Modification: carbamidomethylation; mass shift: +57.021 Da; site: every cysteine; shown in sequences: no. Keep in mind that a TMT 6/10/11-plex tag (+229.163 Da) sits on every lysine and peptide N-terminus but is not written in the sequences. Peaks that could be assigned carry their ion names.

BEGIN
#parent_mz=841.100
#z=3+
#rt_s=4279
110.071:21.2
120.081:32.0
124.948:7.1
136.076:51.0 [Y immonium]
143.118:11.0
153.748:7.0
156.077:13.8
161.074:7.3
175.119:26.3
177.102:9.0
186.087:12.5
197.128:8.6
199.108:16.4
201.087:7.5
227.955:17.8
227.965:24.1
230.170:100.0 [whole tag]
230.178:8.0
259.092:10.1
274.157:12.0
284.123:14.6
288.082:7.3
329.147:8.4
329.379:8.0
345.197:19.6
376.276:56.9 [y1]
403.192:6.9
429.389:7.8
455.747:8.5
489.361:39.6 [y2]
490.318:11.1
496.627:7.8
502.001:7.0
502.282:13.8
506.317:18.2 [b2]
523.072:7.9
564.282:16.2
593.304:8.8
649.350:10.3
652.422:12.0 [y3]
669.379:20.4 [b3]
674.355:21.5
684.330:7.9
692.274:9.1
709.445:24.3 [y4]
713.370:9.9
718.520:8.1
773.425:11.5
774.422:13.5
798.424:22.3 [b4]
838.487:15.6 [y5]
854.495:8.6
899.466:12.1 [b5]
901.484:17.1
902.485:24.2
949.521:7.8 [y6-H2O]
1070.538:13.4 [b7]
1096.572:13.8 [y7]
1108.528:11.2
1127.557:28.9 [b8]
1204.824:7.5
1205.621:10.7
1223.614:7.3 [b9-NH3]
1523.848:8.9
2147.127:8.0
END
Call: YLYETGNGINAEEEGYLK
Probability: 0.99
Chemical formula: C108[13C]8H175N23[15N]2O37
Monoisotopic mass: 2520.2790 Da
Explained intensity: 43%
Bond coverage: 12 of 17
From protein: Cuticular protein 49Aa (Cpr49Aa, A8DRW0)
Residues: 48-65
Precursor neutral mass: 2520.278 Da
Residues the ladder does not order: Y1-L2, G6-N7, I9-A11

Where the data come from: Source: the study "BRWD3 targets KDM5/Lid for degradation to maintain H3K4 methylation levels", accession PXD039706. This sample is of Drosophila melanogaster origin. Conditions of this sample: material: embryos; time: 18-24 h after egg laying; extract: anti-HA immunoprecipitation; mixed conditions: BRWD3-HA IP and Oregon-R control IP, 3 replicates each. Proteins were cut into peptides with trypsin. Instrument: Orbitrap Fusion; fragmentation: HCD.